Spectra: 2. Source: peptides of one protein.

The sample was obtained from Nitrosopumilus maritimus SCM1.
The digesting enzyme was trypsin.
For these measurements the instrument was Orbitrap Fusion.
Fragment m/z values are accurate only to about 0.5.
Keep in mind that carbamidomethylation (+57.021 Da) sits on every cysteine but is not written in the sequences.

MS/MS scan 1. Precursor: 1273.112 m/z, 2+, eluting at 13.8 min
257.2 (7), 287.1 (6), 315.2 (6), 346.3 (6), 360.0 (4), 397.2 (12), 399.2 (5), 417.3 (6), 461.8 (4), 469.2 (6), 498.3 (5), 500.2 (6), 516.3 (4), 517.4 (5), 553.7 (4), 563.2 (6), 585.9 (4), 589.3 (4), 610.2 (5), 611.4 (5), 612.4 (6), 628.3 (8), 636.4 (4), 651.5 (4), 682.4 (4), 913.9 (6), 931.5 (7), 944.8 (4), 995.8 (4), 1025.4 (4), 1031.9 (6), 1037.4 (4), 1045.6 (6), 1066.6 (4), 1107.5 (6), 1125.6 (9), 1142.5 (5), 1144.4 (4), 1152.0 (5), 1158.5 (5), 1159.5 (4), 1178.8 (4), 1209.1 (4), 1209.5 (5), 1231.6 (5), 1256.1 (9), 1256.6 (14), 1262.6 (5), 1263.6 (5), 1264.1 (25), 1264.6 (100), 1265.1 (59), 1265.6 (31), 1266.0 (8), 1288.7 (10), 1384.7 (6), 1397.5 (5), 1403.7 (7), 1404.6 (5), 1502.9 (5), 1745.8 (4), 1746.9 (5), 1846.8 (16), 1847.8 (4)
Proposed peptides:
1. QGEVLTATENVDNENGDKDVAAQK | 99%
Peak annotations:
257.2 7 y2-H2O
287.1 6 a3
315.2 6 b3
346.3 6 y3
360.0 4 ?
397.2 12 b4-NH3
399.2 5 y4-H2O
417.3 6 y4
461.8 4 ?
469.2 6 ?
498.3 5 y5-H2O
500.2 6 ?
516.3 4 y5
517.4 5 ?
553.7 4 ?
563.2 6 ?
585.9 4 ?
589.3 4 ?
610.2 5 b6-H2O
611.4 5 b6-NH3
612.4 6 ?
628.3 8 b6
636.4 4 ?
651.5 4 ?
682.4 4 b7-NH3
913.9 6 ?
931.5 7 y9
944.8 4 ?
995.8 4 ?
1025.4 4 b10-H2O
1031.9 6 ?
1037.4 4 ?
1045.6 6 y10
1066.6 4 y20++
1107.5 6 ?
1125.6 9 b11-NH3
1142.5 5 b11
1144.4 4 ?
1152.0 5 ?
1158.5 5 ?
1159.5 4 ?
1178.8 4 ?
1209.1 4 y23++
1209.5 5 ?
1231.6 5 ?
1256.1 9 ?
1256.6 14 ?
1262.6 5 ?
1263.6 5 ?
1264.1 25 precursor-H2O++
1264.6 100 ?
1265.1 59 ?
1265.6 31 ?
1266.0 8 ?
1288.7 10 y12
1384.7 6 ?
1397.5 5 ?
1403.7 7 y13
1404.6 5 y13 M+1
1502.9 5 ?
1745.8 4 y16
1746.9 5 y16 M+1
1846.8 16 y17
1847.8 4 y17 M+1

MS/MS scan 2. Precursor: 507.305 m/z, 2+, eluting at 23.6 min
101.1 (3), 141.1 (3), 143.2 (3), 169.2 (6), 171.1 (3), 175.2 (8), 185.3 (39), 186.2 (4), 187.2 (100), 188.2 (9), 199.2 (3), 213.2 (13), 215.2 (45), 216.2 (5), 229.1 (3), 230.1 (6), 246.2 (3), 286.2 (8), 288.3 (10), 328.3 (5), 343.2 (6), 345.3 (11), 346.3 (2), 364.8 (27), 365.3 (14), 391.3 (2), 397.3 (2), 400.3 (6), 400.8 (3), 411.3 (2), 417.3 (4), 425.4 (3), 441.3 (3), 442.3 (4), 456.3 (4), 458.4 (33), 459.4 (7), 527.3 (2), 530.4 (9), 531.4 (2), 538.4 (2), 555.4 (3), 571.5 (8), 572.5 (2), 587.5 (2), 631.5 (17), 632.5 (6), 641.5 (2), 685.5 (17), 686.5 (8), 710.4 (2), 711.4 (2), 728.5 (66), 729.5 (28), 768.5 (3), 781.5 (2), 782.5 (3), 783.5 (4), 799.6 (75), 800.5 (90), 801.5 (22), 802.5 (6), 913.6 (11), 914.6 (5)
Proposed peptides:
1. TIAPTLELR | 99%
Peak annotations:
101.1 3 ?
141.1 3 ?
143.2 3 ?
169.2 6 ?
171.1 3 ?
175.2 8 y1
185.3 39 ?
186.2 4 ?
187.2 100 a2
188.2 9 ?
199.2 3 ?
213.2 13 ?
215.2 45 b2
216.2 5 ?
229.1 3 ?
230.1 6 ?
246.2 3 ?
286.2 8 b3
288.3 10 y2
328.3 5 ?
343.2 6 ?
345.3 11 ?
346.3 2 ?
364.8 27 y6++
365.3 14 b4-H2O
391.3 2 ?
397.3 2 ?
400.3 6 ?
400.8 3 ?
411.3 2 ?
417.3 4 y3
425.4 3 ?
441.3 3 ?
442.3 4 ?
456.3 4 ?
458.4 33 ?
459.4 7 ?
527.3 2 ?
530.4 9 y4
531.4 2 y4 M+1
538.4 2 ?
555.4 3 ?
571.5 8 ?
572.5 2 ?
587.5 2 ?
631.5 17 y5
632.5 6 y5 M+1
641.5 2 ?
685.5 17 ?
686.5 8 ?
710.4 2 y6-H2O
711.4 2 ?
728.5 66 y6
729.5 28 y6 M+1
768.5 3 ?
781.5 2 y7-H2O
782.5 3 y7-NH3
783.5 4 ?
799.6 75 y7
800.5 90 ?
801.5 22 ?
802.5 6 ?
913.6 11 ?
914.6 5 ?

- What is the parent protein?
  Uncharacterized protein (Nmar_0478, A9A188).

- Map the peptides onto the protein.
  QGEVLTATENVDNENGDKDVAAQK (383-406), TIAPTLELR (411-419).

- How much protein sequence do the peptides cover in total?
  Sequence coverage is 6% (33 of 543 residues).